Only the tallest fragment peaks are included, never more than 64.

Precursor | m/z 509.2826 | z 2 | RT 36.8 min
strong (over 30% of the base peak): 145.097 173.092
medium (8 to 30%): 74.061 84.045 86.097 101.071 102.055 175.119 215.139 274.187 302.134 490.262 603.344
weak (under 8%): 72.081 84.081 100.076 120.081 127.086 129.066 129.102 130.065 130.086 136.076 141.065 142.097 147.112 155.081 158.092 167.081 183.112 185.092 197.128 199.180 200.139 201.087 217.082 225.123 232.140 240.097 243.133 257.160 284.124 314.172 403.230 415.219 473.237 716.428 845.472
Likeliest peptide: TAELISEVR [high]
Mods: none
Monoisotopic mass: 1016.5502 Da
Mass error: +0.4 ppm
Explained intensity: 84%
Backbone bonds with an ion: 7 of 8
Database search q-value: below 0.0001
Protein: 4-hydroxy-tetrahydrodipicolinate reductase (dapB, A0A0B6AVA7)
Taxon: Priestia megaterium
Neutral mass: 1016.551 Da
Order not shown by the fragments: T1-A2
Matched peaks: {"72.081": "V immonium", "74.061": "a_1", "84.045": "E-18 immonium", "86.097": "L/I immonium", "102.055": "E immonium", "145.097": "a_2", "155.081": "b_2-18", "158.092": "y_1-17", "173.092": "b_2", "175.119": "y_1", "201.087": "AE internal", "215.139": "EL-28 internal", "217.082": "SE internal", "225.123": "EL-18 internal", "243.133": "EL internal", "257.160": "y_2-17", "274.187": "y_2", "284.124": "b_3-18", "302.134": "b_3", "314.172": "AEL internal", "403.230": "y_3", "415.219": "b_4", "473.237": "y_4-17", "490.262": "y_4", "603.344": "y_5", "716.428": "y_6", "845.472": "y_7"}

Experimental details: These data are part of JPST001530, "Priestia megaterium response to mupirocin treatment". Biological source: Priestia megaterium NBRC 15308 = ATCC 14581. Sample conditions: strain: NBRC 15308 (ATCC 14581). The protease used was trypsin. Measured on Q Exactive.